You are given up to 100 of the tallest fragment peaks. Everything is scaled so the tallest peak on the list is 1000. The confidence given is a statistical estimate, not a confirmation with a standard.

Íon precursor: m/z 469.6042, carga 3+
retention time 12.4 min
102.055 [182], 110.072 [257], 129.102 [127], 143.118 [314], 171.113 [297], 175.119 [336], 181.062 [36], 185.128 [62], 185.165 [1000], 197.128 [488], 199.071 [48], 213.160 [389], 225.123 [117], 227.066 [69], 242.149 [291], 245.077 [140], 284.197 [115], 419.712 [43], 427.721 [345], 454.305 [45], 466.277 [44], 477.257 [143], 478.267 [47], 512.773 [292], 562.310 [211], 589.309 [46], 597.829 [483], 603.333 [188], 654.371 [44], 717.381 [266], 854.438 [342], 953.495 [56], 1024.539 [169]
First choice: VLAVAVHNHYKR (0.99)
Modified residues: none; Elemental formula: C64H103N21O15; Monoisotopic mass: 1405.7943 Da; Error: -2.5 ppm; Cleavages seen: 10 of 11; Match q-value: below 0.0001; Observed mass: 1405.791 Da; Order not shown by the fragments: Y10-K11
Peak labels: 110.072 (H immonium), 143.118 (internal AV-CO), 171.113 (internal AV), 175.119 (y1), 185.128 (internal LA), 185.165 (a2), 213.160 (b2), 242.149 (internal AVA), 284.197 (b3), 427.721 (y6++), 454.305 (b5), 466.277 (y3), 477.257 (y7++), 512.773 (y8++), 562.310 (y9++), 589.309 (y10-NH3++), 597.829 (y10++), 603.333 (y4), 654.371 (y11++), 717.381 (y5), 854.438 (y6), 953.495 (y7), 1024.539 (y8)

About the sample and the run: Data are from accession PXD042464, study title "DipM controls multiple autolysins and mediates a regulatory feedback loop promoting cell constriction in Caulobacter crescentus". The sample material stems from Caulobacter vibrioides. Recorded for this sample: strain: NA1000 derivative; material: cells; extract: anti-FLAG co-immunoprecipitation after formaldehyde crosslinking. Enzyme: trypsin. Which instrument and fragmentation? Q Exactive Plus and HCD.